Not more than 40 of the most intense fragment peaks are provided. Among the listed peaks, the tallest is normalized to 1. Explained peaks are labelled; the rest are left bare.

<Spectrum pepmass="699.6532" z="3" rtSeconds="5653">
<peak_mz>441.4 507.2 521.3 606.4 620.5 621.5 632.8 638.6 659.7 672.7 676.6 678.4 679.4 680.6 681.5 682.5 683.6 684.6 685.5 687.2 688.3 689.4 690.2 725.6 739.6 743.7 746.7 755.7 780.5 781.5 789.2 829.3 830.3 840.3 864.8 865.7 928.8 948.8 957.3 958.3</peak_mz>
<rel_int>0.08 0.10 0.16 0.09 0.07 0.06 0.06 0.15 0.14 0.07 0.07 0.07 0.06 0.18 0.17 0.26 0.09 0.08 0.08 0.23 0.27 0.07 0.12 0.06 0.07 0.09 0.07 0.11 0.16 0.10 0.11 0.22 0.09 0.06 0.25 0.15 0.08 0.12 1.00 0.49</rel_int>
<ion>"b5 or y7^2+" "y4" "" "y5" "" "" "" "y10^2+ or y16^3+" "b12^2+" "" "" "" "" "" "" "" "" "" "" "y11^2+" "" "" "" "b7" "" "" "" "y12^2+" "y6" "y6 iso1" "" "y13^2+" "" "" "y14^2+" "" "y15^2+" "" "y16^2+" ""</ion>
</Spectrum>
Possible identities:
  ALGQAFHPSC[Carbamidomethyl]FTC[Propionamide]VTC[Carbamidomethyl]AR (prob. 90%)
PTMs: carbamidomethylation on C10, propionamide on C13 and carbamidomethylation on C16
Monoisotopic mass: 2095.9390 Da
Share of listed intensity explained: 46%
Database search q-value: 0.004
Protein match: Filamin-binding LIM protein 1 (FBLIM1, Q8WUP2)
Position in protein: 257-274
Taxon: Homo sapiens
Residues the ladder does not order: A1-L2, P8-T12, T15-R18

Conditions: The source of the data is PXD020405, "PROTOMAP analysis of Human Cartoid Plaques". Species of origin: Homo sapiens. Experimental condition: material: carotid atherosclerotic plaque tissue; clinical group: carotid atherosclerosis; method: SDS-PAGE in-gel tryptic digest, label-free LC-MS/MS; fraction: gel band 11. Proteins were proteolysed with trypsin. MS2 fragmentation method: CID. Fragment tolerance: 0.5 m/z.